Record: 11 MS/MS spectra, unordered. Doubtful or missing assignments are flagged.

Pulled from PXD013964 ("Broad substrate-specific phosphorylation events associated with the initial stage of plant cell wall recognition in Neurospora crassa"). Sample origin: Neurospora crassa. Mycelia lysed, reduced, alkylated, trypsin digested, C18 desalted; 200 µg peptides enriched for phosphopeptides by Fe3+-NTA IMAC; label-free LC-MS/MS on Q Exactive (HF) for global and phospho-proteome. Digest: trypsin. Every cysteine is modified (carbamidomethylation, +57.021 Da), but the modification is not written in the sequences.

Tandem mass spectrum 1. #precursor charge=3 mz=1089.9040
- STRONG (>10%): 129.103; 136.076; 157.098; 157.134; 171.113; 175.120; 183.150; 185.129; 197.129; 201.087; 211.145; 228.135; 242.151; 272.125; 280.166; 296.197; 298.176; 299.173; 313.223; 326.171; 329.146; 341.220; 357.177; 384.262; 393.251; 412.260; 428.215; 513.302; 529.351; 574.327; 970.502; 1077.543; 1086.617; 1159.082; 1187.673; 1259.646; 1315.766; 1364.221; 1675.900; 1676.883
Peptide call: AIGVAEPLSIYVDTYGTSDKTSEELVQIIR - strong
Peak labels:
242.151: b(3)
157.134: a(2)
185.129: b(2)
129.103: internal GV-CO
313.223: a(4)
228.135: internal VQ
298.176: internal PLS
280.166: internal PLS-H2O
201.087: internal AE
183.150: internal PL-CO
211.145: internal PL
157.098: internal GV
341.220: b(4)
175.120: y(1)
1364.221: y(24)(2+)
1315.766: y(11)
1187.673: y(10)
1675.900: y(15)
1159.082: y(20)(2+)
1086.617: y(9)
136.076: imm. Y
529.351: y(4)
970.502: y(17)(2+)
384.262: y(3)-NH3
171.113: internal IG
1077.543: y(19)(2+)
412.260: b(5)
357.177: internal GVAE
574.327: internal PLSIY

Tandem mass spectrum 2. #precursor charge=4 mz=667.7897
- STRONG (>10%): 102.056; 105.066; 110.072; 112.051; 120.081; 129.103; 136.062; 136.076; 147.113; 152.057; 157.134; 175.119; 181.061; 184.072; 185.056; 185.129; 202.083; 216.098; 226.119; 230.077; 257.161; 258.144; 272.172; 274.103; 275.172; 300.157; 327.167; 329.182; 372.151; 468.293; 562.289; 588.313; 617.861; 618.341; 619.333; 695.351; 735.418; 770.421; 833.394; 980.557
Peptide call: NDESDALLGEHGDATSAKDIAS[+79.9663]DQK via the M+1 peak - very weak; NDESDALLGEHGDATS[+79.9663]AKDIASDQK via the M+1 peak - very weak; NDES[+79.9663]DALLGEHGDATSAKDIASDQK via the M+1 peak - very weak; NDESDALLGEHGDAT[+79.9663]SAKDIASDQK via the M+1 peak - very weak
Peak labels, assuming the first:
129.103: y(1)-H2O
230.077: b(2)
258.144: y(2)-NH3
102.056: imm. E
202.083: a(2)
147.113: y(1)
110.072: imm. H
275.172: y(2)
257.161: y(2)-H2O

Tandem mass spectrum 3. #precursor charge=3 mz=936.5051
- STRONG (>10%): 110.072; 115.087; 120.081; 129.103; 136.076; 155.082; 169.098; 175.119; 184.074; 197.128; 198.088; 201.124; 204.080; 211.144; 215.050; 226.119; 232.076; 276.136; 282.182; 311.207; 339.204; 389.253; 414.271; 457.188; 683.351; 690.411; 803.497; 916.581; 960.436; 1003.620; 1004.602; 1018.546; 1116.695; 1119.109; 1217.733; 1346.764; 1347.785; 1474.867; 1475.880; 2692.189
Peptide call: ACGPAILAQGDFMKETISILSTIITR via the M+1 peak - very strong
Peak labels:
1003.620: y(9)
803.497: y(7)
120.081: imm. F
690.411: y(6)
226.119: internal GPA
175.119: y(1)
1346.764: y(12)
1217.733: y(11)
169.098: internal PA
282.182: internal PAI
1116.695: y(10)
1119.109: y(20)(2+)
232.076: b(2)
916.581: y(8)
201.124: internal IS
1018.546: y(18)-NH3(2+)
204.080: a(2)
457.188: b(5)
1475.880: y(13) iso1
1474.867: y(13)
155.082: internal GP
339.204: internal GPAI
683.351: b(7)
389.253: y(3)

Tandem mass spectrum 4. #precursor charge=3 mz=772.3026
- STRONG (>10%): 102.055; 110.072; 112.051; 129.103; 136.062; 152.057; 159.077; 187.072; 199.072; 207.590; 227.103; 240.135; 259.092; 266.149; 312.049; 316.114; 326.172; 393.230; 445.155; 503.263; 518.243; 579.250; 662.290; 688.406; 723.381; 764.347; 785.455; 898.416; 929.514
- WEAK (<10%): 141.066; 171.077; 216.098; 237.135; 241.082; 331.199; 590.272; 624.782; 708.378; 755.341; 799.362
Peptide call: DAEEKPEVHSGS[+79.9663]ATTSS[+79.9663]HGEV via the M+1 peak - very weak; DAEEKPEVHSGS[+79.9663]ATTS[+79.9663]SHGEV via the M+1 peak - very weak; DAEEKPEVHSGS[+79.9663]AT[+79.9663]TSSHGEV via the M+1 peak - very weak; DAEEKPEVHSGS[+79.9663]ATT[+79.9663]SSHGEV via the M+1 peak - very weak
Peak labels, assuming the first:
110.072: imm. H
187.072: b(2)
159.077: a(2)
316.114: b(3)
898.416: b(8)
518.243: b(9)(2+)
102.055: imm. E
326.172: internal PEV
445.155: b(4)
799.362: b(7)
624.782: b(12)-H3PO4(2+)
590.272: b(11)(2+)

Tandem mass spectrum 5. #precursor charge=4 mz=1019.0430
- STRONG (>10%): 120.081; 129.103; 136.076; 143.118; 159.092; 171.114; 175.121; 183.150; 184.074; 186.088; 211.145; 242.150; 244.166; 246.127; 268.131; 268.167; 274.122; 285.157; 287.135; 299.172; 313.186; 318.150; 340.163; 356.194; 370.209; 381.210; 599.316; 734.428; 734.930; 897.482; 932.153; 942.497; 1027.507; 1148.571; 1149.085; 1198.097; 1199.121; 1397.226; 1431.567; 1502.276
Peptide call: VAAASQAINAVAPLPSTIVAFACHAVNVLRDPTHSLYPK via the M+3 peak - moderate; VAAASQAIN[+0.9840]AVAPLPSTIVAFACHAVNVLRDPTHSLYPK via the M+2 peak - very weak
Peak labels, assuming the first:
242.150: b(3)
285.157: internal NAV
1397.226: y(25)(2+)
244.166: y(2)
171.114: b(2)
1198.097: y(21)(2+)
1502.276: y(27)(2+)
942.497: y(8)
299.172: internal AIN
897.482: b(10)
120.081: imm. F
287.135: internal ASQ
1148.571: y(20)(2+)
313.186: b(4)
268.167: internal VAP
129.103: y(1)-H2O
136.076: imm. Y
599.316: b(7)
370.209: internal AINA
356.194: internal NAVA
143.118: a(2)

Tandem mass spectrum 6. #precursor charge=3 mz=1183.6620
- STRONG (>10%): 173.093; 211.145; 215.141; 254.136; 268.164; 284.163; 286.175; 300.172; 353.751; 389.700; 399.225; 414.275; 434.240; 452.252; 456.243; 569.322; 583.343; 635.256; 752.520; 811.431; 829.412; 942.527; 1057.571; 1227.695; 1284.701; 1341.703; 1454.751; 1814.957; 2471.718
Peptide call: TALTSLQNLPIPTISAISSIALGGGLELALATHFR via the M+2 peak - weak
Peak labels:
1341.703: y(13)
211.145: internal LP
942.527: b(9)
173.093: b(2)
456.243: b(5)-H2O
1057.571: y(9)
583.343: internal PTISAI
1227.695: y(11)
1284.701: y(12)
286.175: b(3)
811.431: b(8)-H2O
268.164: b(3)-H2O
569.322: b(6)-H2O
399.225: y(7)-H2O(2+)

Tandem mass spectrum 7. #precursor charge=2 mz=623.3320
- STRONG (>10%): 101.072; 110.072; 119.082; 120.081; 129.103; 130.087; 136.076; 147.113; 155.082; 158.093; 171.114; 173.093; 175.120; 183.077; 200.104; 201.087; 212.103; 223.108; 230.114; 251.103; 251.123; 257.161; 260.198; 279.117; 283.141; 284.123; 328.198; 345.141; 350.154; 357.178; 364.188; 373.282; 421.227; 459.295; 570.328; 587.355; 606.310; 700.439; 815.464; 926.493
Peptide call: EATQDLQAQLK via the M+1 peak - very strong
Peak labels:
129.103: y(1)-H2O
147.113: y(1)
260.198: y(2)
815.464: y(7)
459.295: y(4)
173.093: a(2)
183.077: b(2)-H2O
700.439: y(6)
130.087: y(1)-NH3
101.072: imm. Q
570.328: y(5)-NH3
345.141: internal TQD
587.355: y(5)
201.087: b(2)
926.493: y(8)-NH3
357.178: internal QDL
284.123: b(3)-H2O

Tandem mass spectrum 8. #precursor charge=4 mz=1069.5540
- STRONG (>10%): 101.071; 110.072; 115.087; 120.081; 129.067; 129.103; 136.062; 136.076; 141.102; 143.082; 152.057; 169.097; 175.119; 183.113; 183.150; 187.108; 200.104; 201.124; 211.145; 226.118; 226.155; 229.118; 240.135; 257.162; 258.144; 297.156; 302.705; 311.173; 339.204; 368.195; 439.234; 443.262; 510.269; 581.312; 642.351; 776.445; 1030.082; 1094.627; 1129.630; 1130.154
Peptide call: GAVPKPLQS[+79.9663]PDSPNGDDLFAKPLGRPPQQPALQPVHPAQK via the M+2 peak - weak; GAVPKPLQSPDS[+79.9663]PNGDDLFAKPLGRPPQQPALQPVHPAQK via the M+2 peak - very weak; GAVPKPLQSPDS[+79.9663]PN[+0.9840]GDDLFAKPLGRPPQQPALQPVHPAQK via the M+1 peak - very weak
Peak labels, assuming the first:
129.103: y(1)-H2O
443.262: y(4)
120.081: imm. F
1030.082: y(19)(2+)
110.072: imm. H
297.156: internal QPA
101.071: a(2)
339.204: internal PLQ
258.144: y(2)-NH3
257.162: y(2)-H2O
776.445: y(7)
129.067: b(2)
1129.630: y(21)(2+)

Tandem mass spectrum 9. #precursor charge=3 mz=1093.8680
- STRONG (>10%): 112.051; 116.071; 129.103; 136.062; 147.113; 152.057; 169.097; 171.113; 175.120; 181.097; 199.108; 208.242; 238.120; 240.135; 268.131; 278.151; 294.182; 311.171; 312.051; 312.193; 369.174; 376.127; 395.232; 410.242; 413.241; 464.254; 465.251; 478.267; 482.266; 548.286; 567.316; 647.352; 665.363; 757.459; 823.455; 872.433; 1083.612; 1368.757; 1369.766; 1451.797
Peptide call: ST[+79.9663]PTLTTAPAAAVTTAPPT[+79.9663]PSTPTQPASLNKK via the M+1 peak - very weak; STPTLTT[+79.9663]APAAAVTTAPPT[+79.9663]PSTPTQPASLNKK via the M+1 peak - very weak; S[+79.9663]TPTLTTAPAAAVTTAPPT[+79.9663]PSTPTQPASLNKK via the M+1 peak - very weak; STPTLTTAPAAAVTT[+79.9663]APPT[+79.9663]PSTPTQPASLNKK via the M+1 peak - very weak
Peak labels, assuming the first:
294.182: internal PTL-H2O
757.459: y(7)
129.103: y(1)-H2O
311.171: internal APAA
1083.612: y(10)
1369.766: y(13) iso1
872.433: y(16)(2+)
410.242: internal PAAAV
1368.757: y(13)
413.241: internal PTLT
369.174: b(4)-H3PO4
240.135: internal APA
376.127: internal PPT[+79.9663]
268.131: b(3)-H3PO4
482.266: b(5)-H3PO4
823.455: y(16)-H3PO4(2+)
312.193: internal PTL
147.113: y(1)
1451.797: y(14)-H3PO4

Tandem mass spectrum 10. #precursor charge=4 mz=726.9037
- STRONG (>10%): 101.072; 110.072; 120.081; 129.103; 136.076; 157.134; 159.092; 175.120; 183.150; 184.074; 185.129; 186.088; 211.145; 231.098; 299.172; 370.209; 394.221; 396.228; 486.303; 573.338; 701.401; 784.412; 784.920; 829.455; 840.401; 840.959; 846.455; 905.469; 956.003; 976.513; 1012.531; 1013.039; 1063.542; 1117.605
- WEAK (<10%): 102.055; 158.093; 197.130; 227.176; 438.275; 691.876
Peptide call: unknown

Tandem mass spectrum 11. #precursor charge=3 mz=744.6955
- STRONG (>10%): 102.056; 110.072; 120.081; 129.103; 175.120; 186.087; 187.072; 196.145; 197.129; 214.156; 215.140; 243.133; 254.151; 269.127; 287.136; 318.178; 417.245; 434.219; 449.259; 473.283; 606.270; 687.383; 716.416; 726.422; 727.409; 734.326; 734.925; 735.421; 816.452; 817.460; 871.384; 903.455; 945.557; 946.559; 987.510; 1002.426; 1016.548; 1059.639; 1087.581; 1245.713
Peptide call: KLAEINNAFEVMHQGDCVR via the M+1 peak - strong
Peak labels:
175.120: y(1)
110.072: imm. H
871.384: y(7)
734.326: y(6)
434.219: y(3)
1002.426: y(8)
606.270: y(5)
120.081: imm. F
102.056: imm. E